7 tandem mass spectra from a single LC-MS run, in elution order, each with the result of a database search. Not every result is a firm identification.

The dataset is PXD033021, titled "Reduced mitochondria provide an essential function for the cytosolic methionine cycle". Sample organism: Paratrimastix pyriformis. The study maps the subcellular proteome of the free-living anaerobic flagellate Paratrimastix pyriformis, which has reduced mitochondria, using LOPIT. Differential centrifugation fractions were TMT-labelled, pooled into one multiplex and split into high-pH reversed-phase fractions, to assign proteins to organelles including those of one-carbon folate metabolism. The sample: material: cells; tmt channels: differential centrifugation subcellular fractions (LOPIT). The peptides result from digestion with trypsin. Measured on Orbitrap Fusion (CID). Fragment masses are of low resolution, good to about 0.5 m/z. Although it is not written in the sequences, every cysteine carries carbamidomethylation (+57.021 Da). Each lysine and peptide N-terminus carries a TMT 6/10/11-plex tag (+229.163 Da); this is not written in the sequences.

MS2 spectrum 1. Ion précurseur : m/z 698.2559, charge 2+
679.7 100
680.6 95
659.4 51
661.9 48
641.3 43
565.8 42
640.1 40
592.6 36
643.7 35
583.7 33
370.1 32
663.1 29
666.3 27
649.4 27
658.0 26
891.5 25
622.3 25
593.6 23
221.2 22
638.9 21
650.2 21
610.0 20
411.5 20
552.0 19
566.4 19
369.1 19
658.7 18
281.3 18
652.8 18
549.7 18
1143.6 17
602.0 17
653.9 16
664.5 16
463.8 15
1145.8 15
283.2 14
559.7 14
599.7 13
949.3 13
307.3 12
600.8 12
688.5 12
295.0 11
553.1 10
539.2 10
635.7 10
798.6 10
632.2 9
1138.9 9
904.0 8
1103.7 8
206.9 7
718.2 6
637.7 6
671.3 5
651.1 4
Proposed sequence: no peptide assigned

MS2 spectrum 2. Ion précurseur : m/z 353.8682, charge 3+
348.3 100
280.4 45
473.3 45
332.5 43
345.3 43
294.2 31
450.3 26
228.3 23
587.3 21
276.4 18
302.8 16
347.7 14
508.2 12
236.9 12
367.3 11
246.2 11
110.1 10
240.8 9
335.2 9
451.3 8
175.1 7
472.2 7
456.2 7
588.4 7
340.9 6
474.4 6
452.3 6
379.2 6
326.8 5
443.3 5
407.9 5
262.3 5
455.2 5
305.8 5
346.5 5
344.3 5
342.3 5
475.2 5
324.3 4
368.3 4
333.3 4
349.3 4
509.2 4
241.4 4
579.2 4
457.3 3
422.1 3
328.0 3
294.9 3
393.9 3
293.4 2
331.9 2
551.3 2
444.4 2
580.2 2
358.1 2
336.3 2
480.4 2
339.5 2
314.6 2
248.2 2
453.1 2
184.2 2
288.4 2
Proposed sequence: GYHQVAR - 80%
Fragment matches:
mz,ion
110.1,imm. H
175.1,y(1)
246.2,y(2)
294.2,b(3)^2
305.8,y(5)^2
345.3,y(3)
443.3,b(6)^2
450.3,b(2)
451.3,b(2) isotope
473.3,y(4)
474.4,y(4) isotope
587.3,b(3)
588.4,b(3) isotope

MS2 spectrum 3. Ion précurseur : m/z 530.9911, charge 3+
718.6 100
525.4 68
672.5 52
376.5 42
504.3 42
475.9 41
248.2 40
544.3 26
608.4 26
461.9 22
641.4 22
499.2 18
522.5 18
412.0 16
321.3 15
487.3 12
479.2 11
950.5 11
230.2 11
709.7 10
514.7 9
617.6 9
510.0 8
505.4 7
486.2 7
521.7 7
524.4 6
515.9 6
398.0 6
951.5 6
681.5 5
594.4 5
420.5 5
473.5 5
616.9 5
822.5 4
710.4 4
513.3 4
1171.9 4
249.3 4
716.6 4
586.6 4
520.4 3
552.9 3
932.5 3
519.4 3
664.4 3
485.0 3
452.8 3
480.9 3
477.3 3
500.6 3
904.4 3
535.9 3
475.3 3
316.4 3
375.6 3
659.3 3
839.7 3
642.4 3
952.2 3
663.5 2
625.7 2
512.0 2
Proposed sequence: none found

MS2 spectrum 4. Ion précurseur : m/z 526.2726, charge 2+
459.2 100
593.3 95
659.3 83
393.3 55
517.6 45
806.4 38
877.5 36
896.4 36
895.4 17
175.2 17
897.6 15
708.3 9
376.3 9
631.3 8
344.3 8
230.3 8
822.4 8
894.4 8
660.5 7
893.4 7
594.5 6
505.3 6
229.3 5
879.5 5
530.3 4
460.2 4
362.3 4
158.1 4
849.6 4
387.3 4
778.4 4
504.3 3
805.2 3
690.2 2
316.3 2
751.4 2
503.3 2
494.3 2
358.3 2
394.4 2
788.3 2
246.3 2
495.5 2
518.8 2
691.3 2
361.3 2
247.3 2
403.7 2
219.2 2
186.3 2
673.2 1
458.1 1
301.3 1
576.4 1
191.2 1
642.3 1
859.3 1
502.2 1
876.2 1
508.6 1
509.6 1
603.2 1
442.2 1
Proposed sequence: NDAEFAR - 90%
Mods: only the fixed ones
Molecular formula: C42[13C]4H71N12[15N]O15
Theoretical neutral mass: 1050.5297 Da
Precursor mass error: +0.9 ppm
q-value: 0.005
Fragment matches:
mz,ion
158.1,y(1)-17
175.2,y(1)
246.3,y(2)
316.3,a(1)
344.3,b(1)
376.3,y(3)-17
393.3,y(3)
394.4,y(3) isotope
459.2,b(2)
460.2,b(2) isotope
504.3,y(4)-18
505.3,y(4)-17
517.6,parent-18^2
530.3,b(3)
593.3,y(5)
631.3,a(4)
659.3,b(4)
708.3,y(6)
778.4,a(5)
788.3,b(5)-18
806.4,b(5)
877.5,b(6)

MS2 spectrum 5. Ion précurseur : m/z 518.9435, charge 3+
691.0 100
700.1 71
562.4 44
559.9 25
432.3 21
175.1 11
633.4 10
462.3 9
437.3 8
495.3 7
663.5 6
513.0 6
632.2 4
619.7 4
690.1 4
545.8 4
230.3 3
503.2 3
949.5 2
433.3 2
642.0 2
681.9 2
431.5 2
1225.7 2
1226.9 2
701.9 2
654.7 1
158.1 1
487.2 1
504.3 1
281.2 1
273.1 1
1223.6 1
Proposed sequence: SDAEKEFDR - 98%
Mods: only the fixed ones
Molecular formula: C61[13C]8H109N15[15N]2O23
Theoretical neutral mass: 1553.8091 Da
Precursor mass error: -0.3 ppm
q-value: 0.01
Fragment matches:
mz,ion
175.1,y(1)
432.3,b(2)
433.3,b(2) isotope
437.3,y(3)
462.3,y(5)^2
495.3,b(5)^2
503.2,b(3)
504.3,b(3) isotope
513.0,parent-18^3
559.9,b(6)^2
562.4,y(7)^2
619.7,y(8)^2
632.2,b(4)
633.4,b(7)^2
691.0,b(8)^2

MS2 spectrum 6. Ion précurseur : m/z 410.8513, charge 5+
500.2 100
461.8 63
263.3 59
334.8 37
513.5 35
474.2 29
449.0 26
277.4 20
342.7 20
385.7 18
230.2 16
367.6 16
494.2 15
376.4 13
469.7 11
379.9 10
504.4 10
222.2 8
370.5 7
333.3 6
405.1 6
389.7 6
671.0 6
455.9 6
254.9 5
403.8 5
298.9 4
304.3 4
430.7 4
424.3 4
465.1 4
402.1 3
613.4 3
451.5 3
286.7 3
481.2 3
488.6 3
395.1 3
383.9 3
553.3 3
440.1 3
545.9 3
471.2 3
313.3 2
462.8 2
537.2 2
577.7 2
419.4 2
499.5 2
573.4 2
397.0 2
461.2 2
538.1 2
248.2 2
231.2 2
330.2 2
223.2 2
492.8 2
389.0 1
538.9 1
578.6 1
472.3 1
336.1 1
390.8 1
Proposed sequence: WHDKEYKK - 55%
Fragment matches:
mz,ion
277.4,b(2)^2
334.8,b(3)^2
342.7,y(4)^3 or b(4)^3
367.6,y(2)^2
376.4,y(1)
385.7,b(5)^3
449.0,y(3)^2
461.8,y(5)^3
500.2,y(6)^3
504.4,b(4)-18^2 or y(4)-18^2
513.5,y(4)^2 or b(4)^2
553.3,b(2)

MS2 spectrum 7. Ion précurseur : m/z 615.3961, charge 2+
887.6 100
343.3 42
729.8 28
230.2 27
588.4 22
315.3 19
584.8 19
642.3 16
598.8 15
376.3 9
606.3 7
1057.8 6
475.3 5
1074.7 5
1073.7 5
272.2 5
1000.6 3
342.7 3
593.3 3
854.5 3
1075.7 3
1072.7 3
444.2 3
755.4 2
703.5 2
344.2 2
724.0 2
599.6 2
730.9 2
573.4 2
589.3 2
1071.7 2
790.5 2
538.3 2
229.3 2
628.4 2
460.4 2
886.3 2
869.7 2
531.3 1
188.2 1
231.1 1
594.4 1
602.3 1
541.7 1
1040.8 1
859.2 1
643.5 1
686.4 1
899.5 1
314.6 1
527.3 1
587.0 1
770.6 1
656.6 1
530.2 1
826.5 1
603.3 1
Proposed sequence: IPSDIVK - 45%; IPSDLVK - 45%
Fragment matches (top candidate):
mz,ion
315.3,a(1)
343.3,b(1)
376.3,y(1)
444.2,y(6)^2
475.3,y(2)
588.4,y(3)
589.3,y(3) isotope
606.3,parent-18^2
642.3,b(4)
643.5,b(4) isotope
703.5,y(4)
755.4,b(5)
854.5,b(6)
887.6,y(6)